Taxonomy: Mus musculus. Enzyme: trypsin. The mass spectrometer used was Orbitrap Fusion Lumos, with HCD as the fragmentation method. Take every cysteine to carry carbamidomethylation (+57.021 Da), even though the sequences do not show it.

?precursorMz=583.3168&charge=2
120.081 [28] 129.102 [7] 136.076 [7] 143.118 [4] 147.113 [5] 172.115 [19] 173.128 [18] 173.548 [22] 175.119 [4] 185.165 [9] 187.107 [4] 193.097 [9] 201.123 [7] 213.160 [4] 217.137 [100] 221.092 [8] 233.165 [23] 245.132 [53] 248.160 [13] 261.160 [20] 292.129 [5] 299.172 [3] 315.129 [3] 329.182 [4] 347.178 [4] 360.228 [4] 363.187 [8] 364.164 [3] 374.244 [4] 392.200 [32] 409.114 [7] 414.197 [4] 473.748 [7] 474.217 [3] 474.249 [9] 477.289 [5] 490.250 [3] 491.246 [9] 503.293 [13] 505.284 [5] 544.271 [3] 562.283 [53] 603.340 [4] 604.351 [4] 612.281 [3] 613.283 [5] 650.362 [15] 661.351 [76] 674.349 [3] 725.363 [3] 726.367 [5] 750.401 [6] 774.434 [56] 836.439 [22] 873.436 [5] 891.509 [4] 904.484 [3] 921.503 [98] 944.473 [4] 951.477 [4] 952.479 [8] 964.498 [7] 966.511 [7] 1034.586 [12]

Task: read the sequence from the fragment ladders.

The precursor has m/z 583.3168 and charge 2+, which gives a neutral mass of 1164.619 Da.

Here is the y series, read from the C-terminus and starting from water plus a proton (19.018):
y1 147.113: +128.095 = K
y2 248.160: +101.047 = T
y3 363.187: +115.027 = D
y4 491.246: +128.059 = Q
y5 562.283: +71.037 = A
y6 661.351: +99.068 = V
y7 774.434: +113.083 = L/I
y8 921.503: +147.069 = F
y9 1034.586: +113.083 = L/I
Subtract the last y ion from the whole peptide (MH+): 131.04 = M

In the b series, reading runs from the N-terminus and begins at a proton (1.007):
b2 245.132: +244.125 = possibly F + P, or L/I + M (order not shown)
b3 392.200: +147.068 = F
b4 505.284: +113.084 = L/I
b5 604.351: +99.067 = V

The peptide that matches is MLFLVAQDTK, with a calculated mass of 1164.621 Da. These steps cannot tell L from I.

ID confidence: very strong, 99%
Ion assignments: 120.08 is imm F, 129.10 is y1-H2O, 147.11 is y1, 185.17 is LV-CO internal, 213.16 is LV internal, 217.14 is a2, 233.17 is LF-CO internal, 245.13 is b2, 248.16 is y2, 261.16 is LF internal, 299.17 is VAQ internal, 315.13 is AQD internal, 360.23 is FLV internal, 363.19 is y3, 374.24 is LFL internal, 392.20 is b3, 414.20 is VAQD internal, 474.22 is y4-NH3, 477.29 is a4, 491.25 is y4, 505.28 is b4, 544.27 is y5-H2O, 562.28 is y5, 604.35 is b5, 661.35 is y6, 774.43 is y7, 904.48 is y8-NH3, 921.50 is y8, 1034.59 is y9